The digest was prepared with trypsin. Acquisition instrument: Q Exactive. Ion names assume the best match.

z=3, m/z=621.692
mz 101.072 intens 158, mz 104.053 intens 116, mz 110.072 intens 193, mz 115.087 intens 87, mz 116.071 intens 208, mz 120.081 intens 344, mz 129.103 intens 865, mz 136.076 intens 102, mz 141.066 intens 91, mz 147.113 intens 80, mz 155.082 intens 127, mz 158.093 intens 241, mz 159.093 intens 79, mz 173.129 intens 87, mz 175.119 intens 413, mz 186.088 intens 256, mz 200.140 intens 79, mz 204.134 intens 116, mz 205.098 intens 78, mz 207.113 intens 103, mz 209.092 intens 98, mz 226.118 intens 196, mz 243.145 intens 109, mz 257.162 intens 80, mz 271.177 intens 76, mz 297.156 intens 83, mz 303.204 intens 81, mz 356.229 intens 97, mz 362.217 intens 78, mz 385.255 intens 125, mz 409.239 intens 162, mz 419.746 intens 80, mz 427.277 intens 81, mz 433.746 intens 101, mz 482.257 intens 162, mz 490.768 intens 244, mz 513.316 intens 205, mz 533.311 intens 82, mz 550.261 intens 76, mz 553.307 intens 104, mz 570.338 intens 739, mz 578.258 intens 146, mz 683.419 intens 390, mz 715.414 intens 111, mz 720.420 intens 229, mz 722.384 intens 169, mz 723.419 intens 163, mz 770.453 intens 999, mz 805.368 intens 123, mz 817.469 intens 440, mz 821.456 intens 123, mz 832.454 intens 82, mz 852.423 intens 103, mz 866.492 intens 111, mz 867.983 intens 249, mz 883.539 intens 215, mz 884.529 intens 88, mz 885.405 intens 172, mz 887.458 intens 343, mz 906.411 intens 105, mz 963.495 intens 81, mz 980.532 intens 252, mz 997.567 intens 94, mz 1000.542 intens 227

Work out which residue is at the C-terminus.
Arginine, i.e. R.

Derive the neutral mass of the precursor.
It comes to 1862.054 Da, via (m/z − 1.00728) × 3.

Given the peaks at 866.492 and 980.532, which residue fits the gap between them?
Observed difference: 114.040. Matching residue: asparagine (N). Residue mass: 114.043.

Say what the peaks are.
* 175.12 = y1
* 513.32 = y4
* 257.16 = y4++
* 570.34 = y5
* 683.42 = y6
* 770.45 = y7
* 883.54 = y8
* 997.57 = y9
* 832.45 = y15++
* 867.98 = y16++
* 200.14 = b2
* 271.18 = b3
* 427.28 = b4
* 723.42 = b7
* 362.22 = b7++
* 866.49 = b8
* 433.75 = b8++
* 980.53 = b9
* 490.77 = b9++
* 158.09 = y1-NH3
* 553.31 = y5-NH3
* 963.50 = b9-NH3
* 482.26 = b9-NH3++
* 155.08 = GP internal
* 226.12 = PQ internal
* 297.16 = PAQ internal
* 101.07 = Q immonium

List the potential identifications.
  KAARPAQE(me)NISLGPQIR	0.90

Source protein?
Small ribosomal subunit protein uS11 (rps-14, P19115), residues 5 to 21.

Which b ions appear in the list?
b2, b3, b4, b7, b8 and b9.

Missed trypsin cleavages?
1 missed, following K1.

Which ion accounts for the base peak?
Identity of m/z 770.453: y7 - the last 7 residues (SLGPQIR), charge 1+.